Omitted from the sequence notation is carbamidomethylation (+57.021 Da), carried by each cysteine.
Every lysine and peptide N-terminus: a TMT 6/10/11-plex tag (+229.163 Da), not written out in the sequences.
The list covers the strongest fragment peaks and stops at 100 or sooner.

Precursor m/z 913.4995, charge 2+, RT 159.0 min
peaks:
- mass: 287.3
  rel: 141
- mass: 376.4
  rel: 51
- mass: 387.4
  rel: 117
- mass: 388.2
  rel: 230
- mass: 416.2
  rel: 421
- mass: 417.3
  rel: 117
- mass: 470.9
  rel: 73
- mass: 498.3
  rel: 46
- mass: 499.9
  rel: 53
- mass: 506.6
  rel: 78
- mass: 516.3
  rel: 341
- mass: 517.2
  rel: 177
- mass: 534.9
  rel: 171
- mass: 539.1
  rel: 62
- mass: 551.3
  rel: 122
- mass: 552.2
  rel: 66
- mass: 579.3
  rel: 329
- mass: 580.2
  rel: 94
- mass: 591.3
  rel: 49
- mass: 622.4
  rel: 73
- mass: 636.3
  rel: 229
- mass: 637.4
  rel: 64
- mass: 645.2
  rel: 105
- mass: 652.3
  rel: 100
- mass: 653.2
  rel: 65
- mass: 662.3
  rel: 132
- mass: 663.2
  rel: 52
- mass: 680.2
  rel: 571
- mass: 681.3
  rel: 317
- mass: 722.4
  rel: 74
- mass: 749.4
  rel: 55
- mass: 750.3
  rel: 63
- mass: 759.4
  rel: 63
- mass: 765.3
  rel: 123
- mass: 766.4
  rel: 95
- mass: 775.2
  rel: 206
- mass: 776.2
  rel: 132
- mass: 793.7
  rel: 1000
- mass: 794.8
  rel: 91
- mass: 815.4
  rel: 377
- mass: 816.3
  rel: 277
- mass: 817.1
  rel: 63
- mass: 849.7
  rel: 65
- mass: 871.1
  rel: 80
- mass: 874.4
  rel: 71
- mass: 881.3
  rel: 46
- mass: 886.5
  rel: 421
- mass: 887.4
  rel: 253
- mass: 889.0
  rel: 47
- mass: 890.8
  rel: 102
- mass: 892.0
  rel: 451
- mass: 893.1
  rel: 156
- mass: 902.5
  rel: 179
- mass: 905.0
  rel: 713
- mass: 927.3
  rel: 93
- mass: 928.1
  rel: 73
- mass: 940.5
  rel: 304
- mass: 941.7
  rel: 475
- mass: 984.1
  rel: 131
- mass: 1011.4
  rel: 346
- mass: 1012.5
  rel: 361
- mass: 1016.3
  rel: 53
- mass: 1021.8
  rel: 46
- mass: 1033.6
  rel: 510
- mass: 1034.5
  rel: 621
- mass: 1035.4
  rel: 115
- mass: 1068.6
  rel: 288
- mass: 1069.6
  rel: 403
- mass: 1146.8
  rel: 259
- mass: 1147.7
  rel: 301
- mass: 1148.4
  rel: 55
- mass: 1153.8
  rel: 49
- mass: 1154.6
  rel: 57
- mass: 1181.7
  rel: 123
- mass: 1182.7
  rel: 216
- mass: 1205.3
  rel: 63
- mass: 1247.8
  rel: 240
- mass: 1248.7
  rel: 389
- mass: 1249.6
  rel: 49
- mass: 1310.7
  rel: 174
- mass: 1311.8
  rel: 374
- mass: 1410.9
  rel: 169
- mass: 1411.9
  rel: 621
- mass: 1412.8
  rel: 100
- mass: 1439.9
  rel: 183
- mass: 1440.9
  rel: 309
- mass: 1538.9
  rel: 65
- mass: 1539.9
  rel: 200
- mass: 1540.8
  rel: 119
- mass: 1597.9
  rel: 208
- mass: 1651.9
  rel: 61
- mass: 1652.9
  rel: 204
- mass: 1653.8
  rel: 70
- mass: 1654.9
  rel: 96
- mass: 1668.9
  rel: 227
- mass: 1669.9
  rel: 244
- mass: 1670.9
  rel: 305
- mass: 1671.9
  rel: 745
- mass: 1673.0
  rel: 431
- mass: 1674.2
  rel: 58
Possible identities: {"GEYTIFAGLEEVLR": "99%"}
Modifications: only the fixed ones
Error: +1.1 ppm
Explained intensity: 38%
Cleavages seen: 13 of 13
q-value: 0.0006
Taxon: Paratrimastix pyriformis
Order not fixed by the main ion series: none
Fragment annotation:
  387.4 y3
  516.3 y4
  645.2 y5
  815.4 y7
  886.5 y8
  1033.6 y9
  1247.8 y11
  1410.9 y12
  1539.9 y13
  287.3 b1
  416.2 b2
  579.3 b3
  680.2 b4
  940.5 b6
  1011.4 b7
  1068.6 b8
  1181.7 b9
  1310.7 b10
  1538.9 b12
  1651.9 b13
  498.3 y4-H2O
  662.3 b4-H2O
  388.2 a2
  551.3 a3
  652.3 a4
  765.3 a5
  905.0 precursor-H2O^2
  417.3 b2 13C
  580.2 b3 13C
  663.2 b4-H2O 13C
  681.3 b4 13C
  887.4 y8 13C
  1540.8 y13 13C

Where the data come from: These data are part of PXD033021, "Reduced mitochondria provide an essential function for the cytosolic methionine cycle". Taxonomy: Paratrimastix pyriformis. The proteins were cleaved with trypsin. The mass spectrometer used was Orbitrap Fusion, with CID as the fragmentation method. MS2 resolution: low (0.5 m/z tolerance).